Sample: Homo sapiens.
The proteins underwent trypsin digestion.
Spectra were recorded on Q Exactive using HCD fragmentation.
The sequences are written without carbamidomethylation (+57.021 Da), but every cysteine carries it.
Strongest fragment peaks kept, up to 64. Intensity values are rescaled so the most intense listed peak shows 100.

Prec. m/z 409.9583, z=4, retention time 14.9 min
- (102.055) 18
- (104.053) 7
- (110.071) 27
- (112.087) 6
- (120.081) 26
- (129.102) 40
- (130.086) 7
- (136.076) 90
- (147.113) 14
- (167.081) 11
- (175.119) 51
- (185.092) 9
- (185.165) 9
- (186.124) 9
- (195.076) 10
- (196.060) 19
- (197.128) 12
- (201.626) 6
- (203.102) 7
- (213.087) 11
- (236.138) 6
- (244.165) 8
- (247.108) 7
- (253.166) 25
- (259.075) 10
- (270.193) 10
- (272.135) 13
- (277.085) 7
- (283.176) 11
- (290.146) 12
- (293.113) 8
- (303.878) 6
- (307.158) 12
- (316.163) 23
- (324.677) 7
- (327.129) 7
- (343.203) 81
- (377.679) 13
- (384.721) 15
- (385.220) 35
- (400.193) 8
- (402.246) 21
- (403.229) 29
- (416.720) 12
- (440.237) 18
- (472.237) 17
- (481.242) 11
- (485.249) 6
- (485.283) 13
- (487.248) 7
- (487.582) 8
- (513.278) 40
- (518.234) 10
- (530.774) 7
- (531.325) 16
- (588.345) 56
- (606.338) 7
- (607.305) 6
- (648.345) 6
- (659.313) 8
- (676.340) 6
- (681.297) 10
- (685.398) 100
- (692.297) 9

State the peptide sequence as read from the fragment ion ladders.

With m/z 409.9583 and charge 4+, the precursor has a neutral mass of 1635.804 Da.

The y-ion series, read from the C-terminus, with a start of 19.018 (water plus a proton):
y1 175.119: +156.101 = R
y2 290.146: +115.027 = D
y3 403.229: +113.083 = L/I
y4 531.325: +128.096 = K
y5 588.345: +57.020 = G
y6 685.398: +97.053 = P
Difference between MH+ and the last y ion: 951.41 = a gap, left open

The b ladder begins at 1.007 (a proton) and is read from the N-terminus:
b2 270.193: +269.186 = a gap that could be L/I + R
b3 385.220: +115.027 = D
b4 513.278: +128.058 = Q
b5 676.340: +163.062 = Y

b 676.340 plus y 685.398 differs from the neutral mass plus two protons by 276.08 = a gap that could be E + M(+15.99)

These singly charged ions give only part of the sequence: [269.186 Da]DQY[276.08 Da]PGKLDR. Any L could be I.

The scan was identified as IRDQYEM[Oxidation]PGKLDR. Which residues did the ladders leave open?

269.186 = IR (calculated 269.185)
276.08 = EM[Oxidation] (calculated 276.078)
The peptide's calculated mass is 1635.804 Da.

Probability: 99%
Ions assigned: y6 685.40, imm. Y 136.08, y6²⁺ 343.20, y5 588.35, y1 175.12, b4 513.28, b3 385.22, y3 403.23, b2-NH3 253.17, imm. E 102.06, y8-H2O²⁺ 472.24, y4 531.33, y7-CH4SO²⁺ 384.72, y2-H2O 272.14, a4 485.28, y2 290.15, y7²⁺ 416.72, internal PGK 283.18, y8²⁺ 481.24, internal EM[Oxidation]-H2O 259.08, b2 270.19, internal GK 186.12, internal YE 293.11, b5-NH3 659.31, internal RDQ 400.19, internal EM[Oxidation] 277.09, imm. M 104.05, imm. R-NH3 112.09, b5 676.34, a5 648.35